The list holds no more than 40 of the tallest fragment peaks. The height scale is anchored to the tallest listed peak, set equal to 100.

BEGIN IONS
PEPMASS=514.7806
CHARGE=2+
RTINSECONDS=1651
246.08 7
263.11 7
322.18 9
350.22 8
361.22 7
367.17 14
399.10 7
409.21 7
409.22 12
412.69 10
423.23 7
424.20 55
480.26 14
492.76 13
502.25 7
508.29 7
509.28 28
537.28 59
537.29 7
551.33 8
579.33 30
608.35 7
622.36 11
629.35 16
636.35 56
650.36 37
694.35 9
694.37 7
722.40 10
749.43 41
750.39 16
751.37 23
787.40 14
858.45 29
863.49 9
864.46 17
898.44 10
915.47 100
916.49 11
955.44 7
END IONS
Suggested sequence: IGASAHLVNF, 0.99
Mods: none
From protein: Nicotinamide phosphoribosyltransferase (Nampt, Q99KQ4)
Location: 206-215
Order not shown by the fragments: S4-A5, N9-F10
Explained peaks:
915.47,y9
537.28,b6
749.43,b8
650.36,b7
858.45,y8
509.28,a6
629.35,y5
787.40,y7
367.17,int ASAH
898.44,y9-NH3
322.18,int AHL
350.22,int HLV
263.11,y2-NH3
423.23,b9-H2O 2+

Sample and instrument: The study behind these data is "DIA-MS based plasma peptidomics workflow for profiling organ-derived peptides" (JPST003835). The sample derives from Mus musculus. Proteolytic digestion was not part of the sample preparation. The instrument used was timsTOF HT.